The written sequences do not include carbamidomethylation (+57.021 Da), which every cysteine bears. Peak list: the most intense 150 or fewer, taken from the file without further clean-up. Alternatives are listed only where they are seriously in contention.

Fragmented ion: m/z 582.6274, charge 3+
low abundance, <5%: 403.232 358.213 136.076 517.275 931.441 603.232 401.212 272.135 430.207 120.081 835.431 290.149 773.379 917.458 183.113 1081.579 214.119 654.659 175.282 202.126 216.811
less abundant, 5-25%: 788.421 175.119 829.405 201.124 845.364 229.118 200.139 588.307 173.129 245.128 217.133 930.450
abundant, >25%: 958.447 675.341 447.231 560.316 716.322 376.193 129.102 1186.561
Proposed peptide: ISDRDELEIDLASNR
Confidence: secure
Modifications: none; Elemental formula: C71H120N22O29; Precursor error: +0.7 ppm; Share of listed intensity explained: 79%; Organism: Nitrososphaera viennensis; Precursor neutral mass: 1744.860 Da
Identified fragments: y(1) 175.119 | y(3) 376.193 | y(4) 447.231 | y(5) 560.316 | y(6) 675.341 | y(7) 788.421 | y(13)^2 773.379 | b(2) 201.124 | b(6) 716.322 | b(7) 829.405 | b(8) 958.447 | b(10) 1186.561 | y(2)-NH3 272.135 | y(4)-NH3 430.207 | b(2)-H2O 183.113 | a(2) 173.129 | a(8) 930.450 | int(ID) 229.118 | b(2)+i 202.126

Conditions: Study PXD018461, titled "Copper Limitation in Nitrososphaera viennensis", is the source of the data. Biological source: Nitrososphaera viennensis EN76. Experimental condition: strain: EN76; material: cells; treatment: copper limitation (TETA chelator); time: 13 days; extract: TRIzol protein extract. The digestion used trypsin. MS/MS acquired on Q Exactive Plus. Multiply charged fragments may be listed at their singly charged m/z, since the data were charge-deconvoluted.